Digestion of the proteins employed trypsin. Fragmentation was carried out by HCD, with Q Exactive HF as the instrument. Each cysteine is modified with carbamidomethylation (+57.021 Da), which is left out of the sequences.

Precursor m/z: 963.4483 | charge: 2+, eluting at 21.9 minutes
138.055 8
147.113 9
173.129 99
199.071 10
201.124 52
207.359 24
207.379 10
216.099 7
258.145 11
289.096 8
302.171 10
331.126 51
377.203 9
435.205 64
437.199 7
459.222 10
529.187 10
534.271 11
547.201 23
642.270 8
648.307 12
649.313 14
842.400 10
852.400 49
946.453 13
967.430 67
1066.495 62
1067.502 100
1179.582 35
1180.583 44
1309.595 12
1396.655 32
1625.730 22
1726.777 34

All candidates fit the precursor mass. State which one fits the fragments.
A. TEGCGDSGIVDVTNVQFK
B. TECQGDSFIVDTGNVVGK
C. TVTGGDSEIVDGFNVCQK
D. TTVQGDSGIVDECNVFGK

TVTGGDSEIVDGFNVCQK, choice C. Matches (b and y ions) = 1 for A, 1 for B, 10 for C and 4 for D.

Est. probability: 0.99
Labelled peaks: y1 +K 147.113, y3 +CQ 435.205, y4 +V 534.271, y5 +N 648.307, y7 +GF 852.400, y8 +D 967.430, y9 +V 1066.495, y10 +I 1179.582, b2 +TV 201.124, b3 +T 302.171, y2-17 258.145, b9-18 842.400, a2 173.129, int. TGG 216.099, int. CQ 289.096, int. TGGD 331.126, y10 M+1 1180.583